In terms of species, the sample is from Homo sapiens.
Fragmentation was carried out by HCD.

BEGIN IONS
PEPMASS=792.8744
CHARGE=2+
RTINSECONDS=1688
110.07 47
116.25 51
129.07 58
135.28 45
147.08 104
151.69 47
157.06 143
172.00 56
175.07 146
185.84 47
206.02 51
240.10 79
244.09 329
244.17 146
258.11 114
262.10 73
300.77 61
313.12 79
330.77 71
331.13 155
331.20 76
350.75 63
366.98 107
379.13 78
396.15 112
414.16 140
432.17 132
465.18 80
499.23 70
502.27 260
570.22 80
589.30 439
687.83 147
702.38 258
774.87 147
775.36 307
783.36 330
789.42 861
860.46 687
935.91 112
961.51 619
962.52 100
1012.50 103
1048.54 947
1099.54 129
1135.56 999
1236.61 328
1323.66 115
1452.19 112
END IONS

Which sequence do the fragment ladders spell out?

The precursor ion at m/z 792.8744 carries charge 2+, so its neutral mass is 1583.734 Da.

y series, read from the C-terminus, starting from water plus a proton (19.018):
y2 244.17: +225.15 = a gap that may be K + P (this step gives no order)
y3 331.20: +87.03 = S
y5 502.27: +171.07 = a gap that may be G + N (this step gives no order)
y6 589.30: +87.03 = S
y7 702.38: +113.08 = L/I
y8 789.42: +87.04 = S
y9 860.46: +71.04 = A
y10 961.51: +101.05 = T
y11 1048.54: +87.03 = S
y12 1135.56: +87.02 = S
y13 1236.61: +101.05 = T
y14 1323.66: +87.05 = S
Difference between MH+ and the last y ion: 261.08 = a gap that may be C(+57.02) + T, or M(+15.99) + N (this step gives no order)

b-ion ladder, read starting at the N-terminus, from a single proton (1.007):
b2 175.07: +174.06 = maybe S + S
b3 262.10: +87.03 = S

Partial sequence: (174.06 Da)SSTSSTASLS(171.07 Da)S(225.15 Da). Mass does not tell L from I, so L stands for either.

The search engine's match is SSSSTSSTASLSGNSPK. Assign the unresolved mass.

The gap of 174.06 is SS, calculated 174.064.
The gap of 171.07 is GN, calculated 171.064.
The gap of 225.15 is PK, calculated 225.148.
Total: 1583.727 Da calculated, 1583.734 Da from the precursor.

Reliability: 99%
Peak identities: 147.08 [a(2)+], 157.06 [b(2)-H2O+], 175.07 [b(2)+], 244.09 [b(3)-H2O+], 244.17 [y(2)+], 262.10 [b(3)+], 331.13 [b(4)-H2O+], 331.20 [y(3)+], 432.17 [b(5)-H2O+], 502.27 [y(5)+], 589.30 [y(6)+], 702.38 [y(7)+], 789.42 [y(8)+], 860.46 [y(9)+], 961.51 [y(10)+], 1048.54 [y(11)+], 1135.56 [y(12)+], 1236.61 [y(13)+], 1323.66 [y(14)+]